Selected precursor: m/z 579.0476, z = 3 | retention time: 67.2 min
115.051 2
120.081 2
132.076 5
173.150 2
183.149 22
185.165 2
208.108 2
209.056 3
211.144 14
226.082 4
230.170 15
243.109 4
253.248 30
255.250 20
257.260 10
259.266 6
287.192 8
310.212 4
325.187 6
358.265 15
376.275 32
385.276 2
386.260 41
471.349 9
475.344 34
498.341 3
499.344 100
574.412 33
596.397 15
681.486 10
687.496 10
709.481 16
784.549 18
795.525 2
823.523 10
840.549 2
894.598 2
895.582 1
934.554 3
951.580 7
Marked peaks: y1 (376.275), y2 (475.344), y3 (574.412), y4 (687.496), y5 (784.549), b1 (287.192), b2 (386.260), b3 (499.344), b4 (596.397), b5 (709.481), b6 (823.523), b7 (951.580), y6-NH3 (895.582), b7-NH3 (934.554), a2 (358.265), a3 (471.349), a5 (681.486), a6 (795.525), internal LP-CO (183.149), internal LP (211.144), internal NQ (243.109), internal VLP (310.212), internal PIN (325.187), cleaved tag (230.170)
Candidate: (tmt)-GVLPINQPIVVK(tmt)
Confidence: secure, 99%
PTMs: a TMT 6/10/11-plex tag on the N-terminus and a TMT 6/10/11-plex tag on K12; Formula: C76[13C]8H145N17[15N]2O19; Theoretical neutral mass: 1734.1173 Da; Mass error: +2.1 ppm; Explained intensity: 82%; Bond coverage: 11 of 11; From protein: 60S ribosomal protein L27a-3 (KIW84_023057, A0A9D5B606); Species: Pisum sativum; Precursor neutral mass: 1734.121 Da; Stretches of unproven order: none

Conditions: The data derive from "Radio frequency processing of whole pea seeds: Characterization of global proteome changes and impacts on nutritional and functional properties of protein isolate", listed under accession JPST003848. The sample was prepared from Lathyrus oleraceus subsp. oleraceus. The sample: material: seed protein isolate. Proteolysis was carried out with trypsin. The mass spectrometer was Q Exactive.